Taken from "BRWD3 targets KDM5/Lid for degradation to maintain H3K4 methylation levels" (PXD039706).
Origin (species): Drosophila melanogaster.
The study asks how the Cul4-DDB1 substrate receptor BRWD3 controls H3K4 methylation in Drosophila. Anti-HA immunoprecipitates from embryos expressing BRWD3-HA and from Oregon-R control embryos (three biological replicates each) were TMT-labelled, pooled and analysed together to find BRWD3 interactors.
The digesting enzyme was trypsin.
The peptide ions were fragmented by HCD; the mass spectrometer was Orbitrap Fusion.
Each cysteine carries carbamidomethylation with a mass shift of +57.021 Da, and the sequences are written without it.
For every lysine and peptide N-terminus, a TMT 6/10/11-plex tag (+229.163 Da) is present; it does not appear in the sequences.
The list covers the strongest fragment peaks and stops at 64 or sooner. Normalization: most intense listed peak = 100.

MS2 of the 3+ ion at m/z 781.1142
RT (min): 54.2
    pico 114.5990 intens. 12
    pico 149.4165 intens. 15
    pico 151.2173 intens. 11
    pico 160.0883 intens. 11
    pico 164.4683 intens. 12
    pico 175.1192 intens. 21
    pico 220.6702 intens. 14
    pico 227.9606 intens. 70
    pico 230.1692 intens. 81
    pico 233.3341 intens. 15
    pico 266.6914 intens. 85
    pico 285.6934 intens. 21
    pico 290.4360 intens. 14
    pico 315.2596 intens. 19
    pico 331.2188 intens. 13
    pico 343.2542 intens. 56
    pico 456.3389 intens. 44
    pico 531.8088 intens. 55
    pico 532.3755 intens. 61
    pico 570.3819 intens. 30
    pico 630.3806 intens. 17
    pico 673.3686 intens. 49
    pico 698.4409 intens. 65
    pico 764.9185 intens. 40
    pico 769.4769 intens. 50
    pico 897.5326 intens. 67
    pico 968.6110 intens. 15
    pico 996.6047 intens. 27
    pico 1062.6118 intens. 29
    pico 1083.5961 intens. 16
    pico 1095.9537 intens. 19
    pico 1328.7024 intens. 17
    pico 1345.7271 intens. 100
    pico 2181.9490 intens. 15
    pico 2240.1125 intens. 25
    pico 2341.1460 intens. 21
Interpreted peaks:
m/z 175.1192: y1
m/z 532.3755: y2
m/z 266.6914: y2²⁺
m/z 1062.6118: y7
m/z 531.8088: y7²⁺
m/z 1345.7271: y10
m/z 673.3686: y10²⁺
m/z 343.2542: b1
m/z 456.3389: b2
m/z 570.3819: b3
m/z 698.4409: b4
m/z 769.4769: b5
m/z 897.5326: b6
m/z 996.6047: b7
m/z 630.3806: y3-NH3
m/z 1328.7024: y10-NH3
m/z 315.2596: a1
m/z 968.6110: a7
m/z 230.1692: cleaved tag
Top candidate: LINQAQVPADTQSVDKR
Match probability: 99%
Intensity explained: 72% | Cleavages seen: 10 of 16